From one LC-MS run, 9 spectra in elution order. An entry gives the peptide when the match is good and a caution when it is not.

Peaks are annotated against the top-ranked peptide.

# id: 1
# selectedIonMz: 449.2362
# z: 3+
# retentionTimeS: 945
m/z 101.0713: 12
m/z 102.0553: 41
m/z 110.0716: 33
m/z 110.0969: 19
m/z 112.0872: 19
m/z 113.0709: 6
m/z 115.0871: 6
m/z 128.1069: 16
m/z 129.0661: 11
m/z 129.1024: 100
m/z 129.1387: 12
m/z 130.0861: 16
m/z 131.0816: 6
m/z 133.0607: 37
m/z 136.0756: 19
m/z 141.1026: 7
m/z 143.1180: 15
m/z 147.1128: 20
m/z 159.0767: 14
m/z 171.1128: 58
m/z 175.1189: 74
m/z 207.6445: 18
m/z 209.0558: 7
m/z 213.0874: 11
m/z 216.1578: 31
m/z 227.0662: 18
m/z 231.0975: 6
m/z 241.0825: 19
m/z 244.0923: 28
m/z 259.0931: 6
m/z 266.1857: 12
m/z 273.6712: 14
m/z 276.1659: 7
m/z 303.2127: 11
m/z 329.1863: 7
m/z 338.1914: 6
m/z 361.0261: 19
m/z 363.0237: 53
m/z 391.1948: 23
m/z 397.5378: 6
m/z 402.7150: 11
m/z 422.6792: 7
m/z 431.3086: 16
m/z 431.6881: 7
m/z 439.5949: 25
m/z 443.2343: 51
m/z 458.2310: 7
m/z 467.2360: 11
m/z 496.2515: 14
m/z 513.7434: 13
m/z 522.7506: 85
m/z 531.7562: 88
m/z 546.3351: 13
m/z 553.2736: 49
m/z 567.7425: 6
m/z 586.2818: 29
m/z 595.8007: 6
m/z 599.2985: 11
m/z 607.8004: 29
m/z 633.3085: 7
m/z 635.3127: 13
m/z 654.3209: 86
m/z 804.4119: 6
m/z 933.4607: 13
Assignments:
| m/z | ion |
|---|---|
| 175.1189 | y1 +R |
| 303.2127 | y2 +K |
| 431.3086 | y3 +K |
| 216.1578 | y3^2 |
| 546.3351 | y4 +D |
| 273.6712 | y4^2 |
| 338.1914 | y5^2 +E |
| 804.4119 | y6 +E |
| 402.7150 | y6^2 |
| 933.4607 | y7 +E |
| 467.2360 | y7^2 |
| 531.7562 | y8^2 +E |
| 595.8007 | y9^2 +K |
| 397.5378 | y9^3 |
| 207.6445 | y3-NH3^2 |
| 329.1863 | y5-H2O^2 |
| 458.2310 | y7-H2O^2 |
| 522.7506 | y8-H2O^2 |
| 266.1857 | b2-H2O |
| 128.1069 | a1 |
| 443.2343 | parent-H2O^3 |
| 102.0553 | immonium E |
| 112.0872 | immonium R-NH3 |
Best match: [Acetyl]-LKEEEEDKKR [high]
Elemental formula: C56H96N16O22; Species: Homo sapiens

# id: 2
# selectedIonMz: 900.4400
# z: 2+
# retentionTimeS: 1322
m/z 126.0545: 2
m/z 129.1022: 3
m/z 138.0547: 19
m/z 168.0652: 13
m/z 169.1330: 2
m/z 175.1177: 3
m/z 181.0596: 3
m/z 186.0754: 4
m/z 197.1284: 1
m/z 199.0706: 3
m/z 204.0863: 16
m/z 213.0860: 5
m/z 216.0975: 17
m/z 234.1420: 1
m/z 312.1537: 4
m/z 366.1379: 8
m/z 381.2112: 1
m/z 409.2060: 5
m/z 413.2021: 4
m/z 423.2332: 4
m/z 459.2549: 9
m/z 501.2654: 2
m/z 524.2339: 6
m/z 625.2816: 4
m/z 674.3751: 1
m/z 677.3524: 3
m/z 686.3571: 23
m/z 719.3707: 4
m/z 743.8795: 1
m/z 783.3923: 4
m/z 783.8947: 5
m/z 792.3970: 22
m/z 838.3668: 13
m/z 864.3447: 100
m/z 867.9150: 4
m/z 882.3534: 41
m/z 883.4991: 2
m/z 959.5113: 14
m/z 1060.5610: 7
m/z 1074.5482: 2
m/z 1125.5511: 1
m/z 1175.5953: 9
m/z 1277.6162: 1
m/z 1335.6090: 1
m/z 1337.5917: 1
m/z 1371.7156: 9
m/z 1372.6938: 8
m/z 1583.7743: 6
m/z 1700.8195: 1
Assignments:
| m/z | ion |
|---|---|
| 234.1420 | y2 +SK |
| 459.2549 | y4 +PQ |
| 674.3751 | y6 +SK |
| 959.5113 | y9 +PTS |
| 1060.5610 | y10 +T |
| 1175.5953 | y11 +D |
| 1371.7156 | y13 +PV |
| 686.3571 | y13^2 |
| 743.8795 | y14^2 +D |
| 1583.7743 | y15 +P |
| 792.3970 | y15^2 |
| 216.0975 | b2 +SQ |
| 129.1022 | y1-H2O |
| 677.3524 | y13-H2O^2 |
| 783.3923 | y15-H2O^2 |
| 783.8947 | y15-NH3^2 |
| 199.0706 | b2-NH3 |
| 312.1537 | int(DPV) |
| 409.2060 | int(PDPV) |
| 413.2021 | int(PVDT) |
| 501.2654 | int(PTSSK) |
| 524.2339 | int(PDPVD) |
| 625.2816 | int(PDPVDT) |
Best match: SQPDPVDTPTSSKPQSK via the M+1 peak [medium]; else SQ[Deamidated]PDPVDTPTSSKPQSK [very low]
Species: Homo sapiens

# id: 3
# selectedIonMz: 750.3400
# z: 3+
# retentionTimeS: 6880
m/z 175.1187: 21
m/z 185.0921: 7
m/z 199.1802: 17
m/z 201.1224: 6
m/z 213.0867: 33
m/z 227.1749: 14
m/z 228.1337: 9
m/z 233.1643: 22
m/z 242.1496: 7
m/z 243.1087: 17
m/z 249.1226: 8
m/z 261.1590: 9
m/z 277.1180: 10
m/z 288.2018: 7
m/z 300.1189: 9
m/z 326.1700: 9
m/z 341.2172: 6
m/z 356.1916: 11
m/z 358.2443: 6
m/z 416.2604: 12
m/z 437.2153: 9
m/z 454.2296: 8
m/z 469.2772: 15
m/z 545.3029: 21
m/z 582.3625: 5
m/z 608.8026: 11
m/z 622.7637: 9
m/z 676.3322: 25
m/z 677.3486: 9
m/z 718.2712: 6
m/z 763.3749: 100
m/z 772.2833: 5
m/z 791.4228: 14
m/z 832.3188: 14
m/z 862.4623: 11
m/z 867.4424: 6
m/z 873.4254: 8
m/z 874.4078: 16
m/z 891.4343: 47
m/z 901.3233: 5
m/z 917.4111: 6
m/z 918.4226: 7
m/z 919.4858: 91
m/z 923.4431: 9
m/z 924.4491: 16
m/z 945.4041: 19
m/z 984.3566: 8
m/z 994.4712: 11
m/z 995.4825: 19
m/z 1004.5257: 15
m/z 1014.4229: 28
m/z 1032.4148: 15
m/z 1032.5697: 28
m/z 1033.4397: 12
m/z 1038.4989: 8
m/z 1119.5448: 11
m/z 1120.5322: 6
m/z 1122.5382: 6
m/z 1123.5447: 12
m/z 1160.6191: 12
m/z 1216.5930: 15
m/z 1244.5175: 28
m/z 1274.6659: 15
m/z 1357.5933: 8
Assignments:
| m/z | ion |
|---|---|
| 175.1187 | y1 +R |
| 288.2018 | y2 +I |
| 416.2604 | y3 +Q |
| 545.3029 | y4 +E |
| 763.3749 | y6 +SM |
| 891.4343 | y7 +Q |
| 1004.5257 | y8 +L |
| 1119.5448 | y9 +D |
| 1216.5930 | y10 +P |
| 608.8026 | y10^2 |
| 261.1590 | b2 +IF |
| 718.2712 | b5 +C[Carbamidomethyl]C[Carbamidomethyl]H |
| 832.3188 | b7 +GG |
| 945.4041 | b8 +L |
| 1244.5175 | b11 +SPD |
| 622.7637 | b11^2 |
| 1357.5933 | b12 +L |
| 873.4254 | y7-H2O |
| 874.4078 | y7-NH3 |
| 437.2153 | y7-H2O^2 |
| 1014.4229 | b9-H2O |
| 233.1643 | a2 |
| 917.4111 | a8 |
| 185.0921 | int(SP) |
| 201.1224 | int(LS) |
| 213.0867 | int(PD) |
| 228.1337 | int(GGL) |
| 242.1496 | int(LQ) |
| 300.1189 | int(SPD) |
| 326.1700 | int(PDL) |
| 454.2296 | int(PDLQ) |
| 918.4226 | a8 iso1 |
Best match: IFC[Carbamidomethyl]C[Carbamidomethyl]HGGLSPDLQSMEQIR via the M+1 peak [fairly high]
Elemental formula: C94H150N28O30S3
Apparently also in the isolation window: ILNQLGADSLTSLR [z=2] - b2 227.1749, b3 341.2172, b4 469.2772, b5 582.3625, y7 791.4228, y8 862.4623, y9 919.4858, y10 1032.5697, y11 1160.6191, y12 1274.6659

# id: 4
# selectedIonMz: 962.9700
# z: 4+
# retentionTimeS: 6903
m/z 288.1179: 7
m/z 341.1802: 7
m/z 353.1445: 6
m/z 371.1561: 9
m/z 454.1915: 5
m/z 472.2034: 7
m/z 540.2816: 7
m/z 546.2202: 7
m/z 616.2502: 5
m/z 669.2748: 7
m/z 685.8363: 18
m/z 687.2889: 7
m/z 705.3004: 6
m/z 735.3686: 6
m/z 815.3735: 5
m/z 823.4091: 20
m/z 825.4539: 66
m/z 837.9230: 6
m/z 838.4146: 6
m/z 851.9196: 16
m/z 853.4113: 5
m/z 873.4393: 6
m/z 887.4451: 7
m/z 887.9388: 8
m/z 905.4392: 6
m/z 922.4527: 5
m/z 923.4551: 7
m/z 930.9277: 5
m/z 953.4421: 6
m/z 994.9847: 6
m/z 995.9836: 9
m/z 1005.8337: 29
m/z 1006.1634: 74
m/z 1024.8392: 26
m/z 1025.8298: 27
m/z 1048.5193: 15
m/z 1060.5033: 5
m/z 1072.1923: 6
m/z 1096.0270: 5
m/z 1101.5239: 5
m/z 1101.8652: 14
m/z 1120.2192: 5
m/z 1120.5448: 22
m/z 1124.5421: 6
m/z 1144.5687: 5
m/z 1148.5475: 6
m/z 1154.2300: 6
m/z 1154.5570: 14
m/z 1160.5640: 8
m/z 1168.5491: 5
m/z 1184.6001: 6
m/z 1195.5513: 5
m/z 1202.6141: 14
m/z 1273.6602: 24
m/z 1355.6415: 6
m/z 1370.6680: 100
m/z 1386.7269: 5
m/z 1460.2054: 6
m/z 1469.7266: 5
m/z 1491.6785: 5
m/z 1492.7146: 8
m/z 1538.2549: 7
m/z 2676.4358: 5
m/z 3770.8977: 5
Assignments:
| m/z | ion |
|---|---|
| 825.4539 | y9 |
| 1144.5687 | y12 +GFD |
| 1370.6680 | y14 +PE |
| 685.8363 | y14^2 |
| 1469.7266 | y15 +V |
| 735.3686 | y15^2 |
| 1005.8337 | y30^3 |
| 1024.8392 | y31^3 +G |
| 1048.5193 | y32^3 +A |
| 1072.1923 | y33^3 +A |
| 1120.2192 | y35^3 +GS |
| 288.1179 | b3 +ADT |
| 705.3004 | b8 |
| 1168.5491 | b37^3 |
| 923.4551 | y10-NH3 |
| 838.4146 | y17-H2O^2 |
| 371.1561 | b4-H2O |
| 472.2034 | b5-H2O |
| 616.2502 | b7-H2O |
| 687.2889 | b8-H2O |
| 905.4392 | b19-H2O^2 |
| 546.2202 | int(PEGFD) |
| 1006.1634 | y30^3 iso1 |
| 1120.5448 | y35^3 iso1 |
Best match: ADTTTGSAAGPPLSEDDKLQGAASHVPEGFDPTGPAGLGR via the M+1 peak [fairly high]
Elemental formula: C163H255N47O61; Species: Homo sapiens

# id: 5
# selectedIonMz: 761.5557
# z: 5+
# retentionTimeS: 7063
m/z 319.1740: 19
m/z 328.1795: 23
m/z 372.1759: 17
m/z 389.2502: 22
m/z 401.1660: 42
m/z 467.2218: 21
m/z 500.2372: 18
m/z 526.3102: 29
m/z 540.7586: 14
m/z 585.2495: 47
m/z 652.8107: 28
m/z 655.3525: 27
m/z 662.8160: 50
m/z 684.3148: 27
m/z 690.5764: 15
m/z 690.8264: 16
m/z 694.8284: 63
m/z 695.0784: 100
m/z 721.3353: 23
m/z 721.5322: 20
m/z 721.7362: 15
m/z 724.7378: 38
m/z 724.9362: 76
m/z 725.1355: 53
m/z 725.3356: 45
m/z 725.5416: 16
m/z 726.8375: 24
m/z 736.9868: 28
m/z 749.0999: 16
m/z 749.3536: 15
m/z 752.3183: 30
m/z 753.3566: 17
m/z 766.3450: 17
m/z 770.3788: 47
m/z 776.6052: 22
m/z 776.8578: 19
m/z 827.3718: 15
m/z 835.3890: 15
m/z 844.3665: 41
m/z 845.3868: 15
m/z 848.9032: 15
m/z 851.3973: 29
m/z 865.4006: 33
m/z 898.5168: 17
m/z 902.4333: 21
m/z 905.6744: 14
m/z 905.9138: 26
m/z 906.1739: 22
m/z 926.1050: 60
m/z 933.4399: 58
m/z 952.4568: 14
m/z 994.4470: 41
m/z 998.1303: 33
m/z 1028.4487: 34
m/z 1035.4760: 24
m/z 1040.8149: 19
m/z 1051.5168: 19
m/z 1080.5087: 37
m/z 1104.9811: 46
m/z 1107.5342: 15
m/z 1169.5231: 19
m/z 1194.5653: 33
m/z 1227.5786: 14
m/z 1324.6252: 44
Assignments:
| m/z | ion |
|---|---|
| 389.2502 | y3 +TLR |
| 526.3102 | y4 +H |
| 655.3525 | y5 +E |
| 328.1795 | y5^2 |
| 770.3788 | y6 +D |
| 933.4399 | y7 +Y |
| 467.2218 | y7^2 |
| 1080.5087 | y8 +F |
| 540.7586 | y8^2 |
| 1227.5786 | y9 +F |
| 1324.6252 | y10 +P |
| 662.8160 | y10^2 |
| 1104.9811 | y18^2 |
| 736.9868 | y18^3 |
| 926.1050 | y23^3 |
| 998.1303 | y25^3 +TD |
| 1040.8149 | y26^3 +Q |
| 724.7378 | y31^5 |
| 585.2495 | b6 |
| 684.3148 | b7 +V |
| 1028.4487 | b10 +QTD |
| 827.3718 | b23^3 |
| 319.1740 | y5-H2O^2 |
| 753.3566 | y6-NH3 |
| 401.1660 | int(PSTD) |
| 500.2372 | int(PSTDV) |
| 724.9362 | y31^5 iso1 |
| 725.1355 | y31^5 iso2 |
| 725.3356 | y31^5 iso3 |
Best match: PSPSTDVQTDPQTLKPSGFHEDDPFFYDEHTLR [fairly high]
Elemental formula: C169H243N43O58; Species: Homo sapiens

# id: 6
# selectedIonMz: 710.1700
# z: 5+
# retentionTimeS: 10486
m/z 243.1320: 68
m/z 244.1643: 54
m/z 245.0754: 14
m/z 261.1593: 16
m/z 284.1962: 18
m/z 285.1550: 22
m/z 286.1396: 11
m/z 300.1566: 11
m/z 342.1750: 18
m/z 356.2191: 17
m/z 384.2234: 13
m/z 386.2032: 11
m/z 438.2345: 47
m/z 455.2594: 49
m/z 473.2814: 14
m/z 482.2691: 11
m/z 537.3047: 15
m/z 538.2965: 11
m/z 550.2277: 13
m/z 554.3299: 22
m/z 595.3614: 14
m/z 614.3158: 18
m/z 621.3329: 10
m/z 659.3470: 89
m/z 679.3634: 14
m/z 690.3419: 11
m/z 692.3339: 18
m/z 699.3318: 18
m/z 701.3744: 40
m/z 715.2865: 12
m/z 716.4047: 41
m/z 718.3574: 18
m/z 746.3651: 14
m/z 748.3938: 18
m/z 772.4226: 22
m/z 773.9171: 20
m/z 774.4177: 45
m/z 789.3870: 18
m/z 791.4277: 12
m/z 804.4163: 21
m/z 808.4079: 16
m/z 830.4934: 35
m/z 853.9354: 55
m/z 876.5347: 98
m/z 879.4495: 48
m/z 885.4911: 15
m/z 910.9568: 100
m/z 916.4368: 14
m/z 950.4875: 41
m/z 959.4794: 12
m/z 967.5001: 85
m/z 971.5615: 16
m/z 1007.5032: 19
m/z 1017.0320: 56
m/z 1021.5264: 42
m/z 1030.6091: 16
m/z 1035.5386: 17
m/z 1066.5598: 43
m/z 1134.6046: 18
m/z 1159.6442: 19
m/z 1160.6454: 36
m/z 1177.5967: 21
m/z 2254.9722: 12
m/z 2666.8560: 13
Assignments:
| m/z | ion |
|---|---|
| 244.1643 | y2 +PK |
| 482.2691 | y4 +TH |
| 595.3614 | y5 +L |
| 876.5347 | y8 +PAL |
| 1160.6454 | y10 +HF |
| 716.4047 | y13^2 +ALS |
| 773.9171 | y14^2 +D |
| 853.9354 | y15^2 +C[Carbamidomethyl] |
| 910.9568 | y16^2 +N |
| 967.5001 | y17^2 +L |
| 1017.0320 | y18^2 +V |
| 1066.5598 | y19^2 +V |
| 342.1750 | b4 |
| 455.2594 | b5 +I |
| 554.3299 | b6 +V |
| 438.2345 | b5-NH3 |
| 537.3047 | b6-NH3 |
| 245.0754 | int(DE) |
| 285.1550 | int(GNI) |
| 300.1566 | int(DAL) |
| 384.2234 | int(VGNI) |
| 774.4177 | y14^2 iso1 |
Best match: AVGNIVTGTDEQTQVVLNC[Carbamidomethyl]DALSHFPALLTHPK via the M+1 peak [fairly high]
Elemental formula: C155H249N43O50S; Species: Homo sapiens

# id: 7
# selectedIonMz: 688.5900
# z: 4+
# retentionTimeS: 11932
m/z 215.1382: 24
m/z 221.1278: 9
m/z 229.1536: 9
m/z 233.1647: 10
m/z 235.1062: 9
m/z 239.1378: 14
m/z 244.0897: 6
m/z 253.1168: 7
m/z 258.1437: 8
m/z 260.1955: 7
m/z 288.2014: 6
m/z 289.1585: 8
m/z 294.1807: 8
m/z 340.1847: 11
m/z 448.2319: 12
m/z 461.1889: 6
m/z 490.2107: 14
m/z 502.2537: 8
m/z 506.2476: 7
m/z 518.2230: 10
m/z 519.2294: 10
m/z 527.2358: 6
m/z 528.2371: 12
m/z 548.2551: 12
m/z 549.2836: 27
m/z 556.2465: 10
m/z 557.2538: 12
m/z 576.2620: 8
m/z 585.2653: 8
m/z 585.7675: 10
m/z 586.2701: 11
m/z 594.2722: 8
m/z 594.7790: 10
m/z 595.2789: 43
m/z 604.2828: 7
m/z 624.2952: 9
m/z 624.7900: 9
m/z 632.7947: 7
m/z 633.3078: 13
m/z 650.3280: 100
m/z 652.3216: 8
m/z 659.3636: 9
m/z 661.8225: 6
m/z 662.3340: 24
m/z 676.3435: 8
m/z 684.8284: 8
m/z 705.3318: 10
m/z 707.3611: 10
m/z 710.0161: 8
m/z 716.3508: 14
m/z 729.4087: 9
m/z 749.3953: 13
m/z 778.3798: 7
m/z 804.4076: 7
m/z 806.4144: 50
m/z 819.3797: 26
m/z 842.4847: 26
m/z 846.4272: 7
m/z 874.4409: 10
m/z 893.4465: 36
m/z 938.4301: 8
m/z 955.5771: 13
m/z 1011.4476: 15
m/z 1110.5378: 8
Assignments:
| m/z | ion |
|---|---|
| 288.2014 | y2 +LR |
| 448.2319 | y3 +C[Carbamidomethyl] |
| 549.2836 | y4 +T |
| 650.3280 | y5 +T |
| 749.3953 | y6 +V |
| 806.4144 | y7 +G |
| 893.4465 | y8 +S |
| 258.1437 | b2 +[Carbamyl]-LT |
Best match: [Carbamyl]-LTTPTYGDLNHLVSATMSGVTTC[Carbamidomethyl]LR [fairly high]
Elemental formula: C116H191N33O40S2

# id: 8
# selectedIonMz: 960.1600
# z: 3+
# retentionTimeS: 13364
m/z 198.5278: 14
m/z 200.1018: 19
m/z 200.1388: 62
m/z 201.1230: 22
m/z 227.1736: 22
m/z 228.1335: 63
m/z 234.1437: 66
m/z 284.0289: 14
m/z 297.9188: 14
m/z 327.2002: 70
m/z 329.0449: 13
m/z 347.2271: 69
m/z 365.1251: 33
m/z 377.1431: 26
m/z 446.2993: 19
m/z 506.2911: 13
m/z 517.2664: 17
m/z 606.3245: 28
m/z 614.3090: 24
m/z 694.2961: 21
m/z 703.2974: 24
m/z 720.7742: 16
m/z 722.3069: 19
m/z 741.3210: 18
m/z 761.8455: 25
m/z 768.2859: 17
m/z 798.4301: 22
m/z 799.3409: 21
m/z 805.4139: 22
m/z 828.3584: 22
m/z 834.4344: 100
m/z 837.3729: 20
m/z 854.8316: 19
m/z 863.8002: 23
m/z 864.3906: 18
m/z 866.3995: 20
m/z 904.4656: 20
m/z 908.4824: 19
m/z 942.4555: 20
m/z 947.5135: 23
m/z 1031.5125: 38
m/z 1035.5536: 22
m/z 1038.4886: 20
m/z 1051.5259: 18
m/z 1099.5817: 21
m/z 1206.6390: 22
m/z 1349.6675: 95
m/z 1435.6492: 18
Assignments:
| m/z | ion |
|---|---|
| 234.1437 | y2 +SK |
| 347.2271 | y3 +I |
| 446.2993 | y4 +V |
| 606.3245 | y5 +C[Carbamidomethyl] |
| 834.4344 | y7 +DL |
| 947.5135 | y8 +I |
| 1349.6675 | y13 |
| 228.1335 | b2 +NL |
| 327.2002 | b3 +V |
| 614.3090 | b6 +SEA |
| 798.4301 | b8 +IA |
| 1031.5125 | y20-H2O^2 |
| 908.4824 | b10-H2O |
| 200.1388 | a2 |
| 200.1018 | int(AAG) |
| 201.1230 | int(IS) |
| 377.1431 | int(FND) |
Best match: NLVSEAIAAGIFNDLGSGSNIDLC[Carbamidomethyl]VISK via the M+1 peak [fairly high]
Elemental formula: C124H205N33O43S; Species: Homo sapiens

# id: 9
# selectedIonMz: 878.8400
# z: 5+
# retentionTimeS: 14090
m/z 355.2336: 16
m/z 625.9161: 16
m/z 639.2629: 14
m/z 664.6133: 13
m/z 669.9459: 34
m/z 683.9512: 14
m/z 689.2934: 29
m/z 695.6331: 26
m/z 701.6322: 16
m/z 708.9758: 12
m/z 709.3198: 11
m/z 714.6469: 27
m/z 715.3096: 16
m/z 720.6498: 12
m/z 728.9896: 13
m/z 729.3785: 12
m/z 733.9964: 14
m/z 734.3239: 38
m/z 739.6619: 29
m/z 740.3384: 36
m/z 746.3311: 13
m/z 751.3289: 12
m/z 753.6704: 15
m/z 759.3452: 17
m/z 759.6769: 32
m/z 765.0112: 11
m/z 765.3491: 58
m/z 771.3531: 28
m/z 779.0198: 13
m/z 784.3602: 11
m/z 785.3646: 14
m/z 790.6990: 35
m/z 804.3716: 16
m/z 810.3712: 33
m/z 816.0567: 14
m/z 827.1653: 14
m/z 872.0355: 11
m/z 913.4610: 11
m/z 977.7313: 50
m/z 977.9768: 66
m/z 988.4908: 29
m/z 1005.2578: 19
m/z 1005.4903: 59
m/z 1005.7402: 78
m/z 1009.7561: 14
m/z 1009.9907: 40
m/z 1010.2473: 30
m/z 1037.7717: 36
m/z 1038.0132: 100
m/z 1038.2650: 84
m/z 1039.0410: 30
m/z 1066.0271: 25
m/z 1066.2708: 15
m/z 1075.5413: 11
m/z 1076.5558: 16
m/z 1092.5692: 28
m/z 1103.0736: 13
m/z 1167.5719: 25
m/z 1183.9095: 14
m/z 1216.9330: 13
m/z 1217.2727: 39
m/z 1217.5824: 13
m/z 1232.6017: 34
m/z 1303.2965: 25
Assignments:
| m/z | ion |
|---|---|
| 1092.5692 | y10 |
| 729.3785 | y13^2 +EHV |
| 1103.0736 | y19^2 |
| 1167.5719 | y20^2 +E |
| 355.2336 | b3 +LQI |
| 1075.5413 | y10-NH3 |
Best match: LQIQC[Carbamidomethyl]VVEDDKVGTDLLEEEITKFEEHVQSVDIAAFNK via the M+1 peak [low]; else LQIQ[Deamidated]C[Carbamidomethyl]VVEDDKVGTDLLEEEITKFEEHVQSVDIAAFNK [very low]

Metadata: Sample organism: Homo sapiens. Experimental condition: material: cultured cells; medium: RPMI 1640 with 10% fetal calf serum. The proteins underwent trypsin digestion. Fragmentation | HCD.